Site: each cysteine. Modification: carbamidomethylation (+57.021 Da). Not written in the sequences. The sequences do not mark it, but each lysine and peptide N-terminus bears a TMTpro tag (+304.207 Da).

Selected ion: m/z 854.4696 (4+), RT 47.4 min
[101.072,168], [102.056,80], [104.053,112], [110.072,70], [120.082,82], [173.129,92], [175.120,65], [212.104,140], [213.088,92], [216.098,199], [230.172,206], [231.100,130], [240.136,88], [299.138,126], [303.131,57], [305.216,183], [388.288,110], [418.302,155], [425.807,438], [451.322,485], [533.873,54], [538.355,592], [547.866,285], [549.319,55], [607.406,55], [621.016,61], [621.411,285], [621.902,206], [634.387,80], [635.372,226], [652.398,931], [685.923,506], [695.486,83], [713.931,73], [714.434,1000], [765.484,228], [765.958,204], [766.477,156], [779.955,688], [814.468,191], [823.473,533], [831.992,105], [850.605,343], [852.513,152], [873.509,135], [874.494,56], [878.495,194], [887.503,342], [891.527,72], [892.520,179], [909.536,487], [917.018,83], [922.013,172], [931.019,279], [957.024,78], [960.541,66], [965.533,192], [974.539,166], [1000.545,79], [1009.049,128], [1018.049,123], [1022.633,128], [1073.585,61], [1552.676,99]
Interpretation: LKPFFEGMSQSSSQTEIGSLNSK
Probability: 0.99
Alternatives: nothing close
PTMs: only the fixed ones; Theoretical neutral mass: 3413.8322 Da; Precursor mass error: +5.0 ppm; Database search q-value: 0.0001; Measured neutral mass: 3413.849 Da; Order not shown by the fragments: P3-F4, F5-E6, Q14-E16
Matched peaks:
m/z 101.072: imm Q
m/z 102.056: imm E
m/z 104.053: imm M
m/z 120.082: imm F
m/z 213.088: internal TE-18
m/z 216.098: internal SQ
m/z 231.100: internal TE
m/z 303.131: internal SQS
m/z 305.216: cleaved tag
m/z 418.302: b1
m/z 425.807: b2(2+)
m/z 451.322: y1
m/z 538.355: y2
m/z 547.866: b4(2+)
m/z 634.387: y3-18
m/z 635.372: y3-17
m/z 652.398: y3
m/z 685.923: b6(2+)
m/z 714.434: b7(2+)
m/z 765.484: y4
m/z 779.955: b8(2+)
m/z 814.468: b9-18(2+)
m/z 823.473: b9(2+)
m/z 850.605: b2
m/z 852.513: y5
m/z 878.495: b10-18(2+)
m/z 887.503: b10(2+)
m/z 891.527: y6-18
m/z 892.520: y6-17
m/z 909.536: y6
m/z 922.013: b11-18(2+)
m/z 931.019: b11(2+)
m/z 965.533: b12-18(2+)
m/z 974.539: b12(2+)
m/z 1009.049: b13-18(2+)
m/z 1018.049: b13(2+)
m/z 1022.633: y7

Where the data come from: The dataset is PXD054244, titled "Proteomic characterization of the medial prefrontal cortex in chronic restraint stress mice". The sample is from Mus musculus. Experimental condition: material: medial prefrontal cortex. Peptides were produced with trypsin as the protease. The measurements were made on Orbitrap Fusion Lumos.